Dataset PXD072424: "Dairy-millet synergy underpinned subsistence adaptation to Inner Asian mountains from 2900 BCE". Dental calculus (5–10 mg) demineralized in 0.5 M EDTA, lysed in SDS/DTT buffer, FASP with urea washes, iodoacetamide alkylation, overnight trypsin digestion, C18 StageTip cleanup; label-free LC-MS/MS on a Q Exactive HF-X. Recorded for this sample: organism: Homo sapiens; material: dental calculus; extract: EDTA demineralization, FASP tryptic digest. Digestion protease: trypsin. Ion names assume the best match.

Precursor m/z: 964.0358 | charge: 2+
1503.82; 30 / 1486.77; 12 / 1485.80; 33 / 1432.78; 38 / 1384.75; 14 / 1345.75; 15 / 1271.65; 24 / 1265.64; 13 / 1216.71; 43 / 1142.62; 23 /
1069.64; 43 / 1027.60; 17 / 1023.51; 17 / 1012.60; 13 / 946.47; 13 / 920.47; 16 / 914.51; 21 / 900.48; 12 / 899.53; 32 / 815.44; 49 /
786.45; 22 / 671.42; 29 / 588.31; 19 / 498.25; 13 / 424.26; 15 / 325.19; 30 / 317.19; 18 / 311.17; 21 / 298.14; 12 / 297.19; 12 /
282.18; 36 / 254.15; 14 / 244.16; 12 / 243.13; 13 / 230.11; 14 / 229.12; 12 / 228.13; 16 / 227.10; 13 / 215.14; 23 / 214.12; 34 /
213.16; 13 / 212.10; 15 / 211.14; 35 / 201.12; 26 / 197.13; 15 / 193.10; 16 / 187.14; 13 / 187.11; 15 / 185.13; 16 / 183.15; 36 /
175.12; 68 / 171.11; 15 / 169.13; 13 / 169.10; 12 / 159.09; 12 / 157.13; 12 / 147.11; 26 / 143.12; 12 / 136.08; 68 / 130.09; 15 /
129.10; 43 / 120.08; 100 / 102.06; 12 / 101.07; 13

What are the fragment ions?
175.12 = y1 +R, 317.19 = y3 +AA, 588.31 = y6 +GVD, 815.44 = y9 +GAV, 914.51 = y10 +V, 1027.60 = y11 +L, 1142.62 = y12 +D, 1271.65 = y13 +E, 1384.75 = y14 +L, 1485.80 = y15 +T, 230.11 = b3 +AGT, 900.48 = b9, 212.10 = b3-H2O, 325.19 = b4-H2O, 424.26 = b5-H2O, 101.07 = a2, 228.13 = internal VGA, 102.06 = E immonium

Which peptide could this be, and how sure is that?
1. AGTIVTLEDLVGAVGVDAAR 0.90

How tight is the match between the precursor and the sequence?
The computed m/z is 964.0284; the error is therefore +7.7 ppm.

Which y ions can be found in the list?
y1, y3, y6, y9, y10, y11, y12, y13, y14 and y15.

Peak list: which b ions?
b3 and b9.